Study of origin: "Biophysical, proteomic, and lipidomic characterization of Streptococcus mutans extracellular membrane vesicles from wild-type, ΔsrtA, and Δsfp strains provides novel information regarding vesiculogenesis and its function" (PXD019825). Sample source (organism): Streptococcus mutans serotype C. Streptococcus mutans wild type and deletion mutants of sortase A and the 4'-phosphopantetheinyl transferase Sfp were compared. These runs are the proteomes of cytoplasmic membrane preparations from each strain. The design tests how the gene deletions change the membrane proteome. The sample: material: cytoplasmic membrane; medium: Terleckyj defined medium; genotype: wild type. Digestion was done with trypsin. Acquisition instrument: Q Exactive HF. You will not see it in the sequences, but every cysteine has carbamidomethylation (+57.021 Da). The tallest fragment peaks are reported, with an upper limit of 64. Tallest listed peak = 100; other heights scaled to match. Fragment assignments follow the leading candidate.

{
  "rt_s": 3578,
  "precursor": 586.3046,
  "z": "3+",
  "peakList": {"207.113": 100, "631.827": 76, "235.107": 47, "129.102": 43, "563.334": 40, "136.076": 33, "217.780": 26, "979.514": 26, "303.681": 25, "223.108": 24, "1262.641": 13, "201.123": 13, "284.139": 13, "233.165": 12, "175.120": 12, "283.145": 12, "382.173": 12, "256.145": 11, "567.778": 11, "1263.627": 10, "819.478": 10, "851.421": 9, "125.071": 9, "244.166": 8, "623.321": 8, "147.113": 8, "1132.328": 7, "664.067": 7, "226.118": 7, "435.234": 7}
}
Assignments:
m/z 129.102: y1-H2O
m/z 136.076: Imm-Y
m/z 147.113: y1
m/z 207.113: a2
m/z 235.107: b2
m/z 256.145: PW-CO internal
m/z 284.139: PW internal
m/z 382.173: b3
m/z 563.334: y4
m/z 623.321: y9-NH3^2+
m/z 631.827: y9^2+
m/z 819.478: y6
m/z 979.514: y7
m/z 1262.641: y9
Match: SFFIPWCQKPYRK (prob. 0.99)
Elemental formula: C85H121N21O18S; Theoretical neutral mass: 1755.8919 Da; Precursor error: +0.0 ppm; Cleavages seen: 7 of 12; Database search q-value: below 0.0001; Protein match: Dipeptidase (IGS65_001815, A0AAX1K648); Location: 263-275; Measured neutral mass: 1755.892 Da; Stretches of unproven order: S1-F2, P5-W6, Q8-K9, P10-R12